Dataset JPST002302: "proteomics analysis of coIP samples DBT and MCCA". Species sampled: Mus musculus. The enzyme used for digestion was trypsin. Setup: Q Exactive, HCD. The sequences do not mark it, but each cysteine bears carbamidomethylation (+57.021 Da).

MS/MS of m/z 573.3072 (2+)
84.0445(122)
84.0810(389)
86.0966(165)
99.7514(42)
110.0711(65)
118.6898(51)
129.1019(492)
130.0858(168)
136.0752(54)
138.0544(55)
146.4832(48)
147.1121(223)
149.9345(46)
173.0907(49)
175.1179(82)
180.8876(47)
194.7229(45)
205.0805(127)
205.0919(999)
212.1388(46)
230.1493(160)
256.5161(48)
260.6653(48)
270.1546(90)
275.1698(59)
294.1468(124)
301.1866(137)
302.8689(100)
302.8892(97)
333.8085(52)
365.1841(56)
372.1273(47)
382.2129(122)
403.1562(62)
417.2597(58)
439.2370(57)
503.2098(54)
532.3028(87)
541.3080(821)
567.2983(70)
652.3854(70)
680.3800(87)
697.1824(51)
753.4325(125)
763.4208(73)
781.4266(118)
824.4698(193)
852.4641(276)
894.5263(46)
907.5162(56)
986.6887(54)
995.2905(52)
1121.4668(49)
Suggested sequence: [Delta:H(2)C(2)]-RQQQLTAM[Oxidation]K
Match confidence: likely
Other possibilities: n/a
Measured neutral mass: 1144.600 Da
Fragment matches:
* 147.1121 = y1
* 294.1468 = y2
* 365.1841 = y3
* 439.2370 = b3
* 567.2983 = b4
* 680.3800 = b5
* 781.4266 = b6
* 852.4641 = b7
* 129.1019 = y1-H2O
* 130.0858 = y1-NH3
* 230.1493 = y2-CH4SO
* 301.1866 = y3-CH4SO
* 763.4208 = b6-H2O
* 382.2129 = b6-H2O^2+
* 652.3854 = a5
* 753.4325 = a6
* 824.4698 = a7
* 541.3080 = precursor-CH4SO^2+
* 84.0445 = imm Q-NH3
* 84.0810 = imm K-NH3
* 86.0966 = imm L/I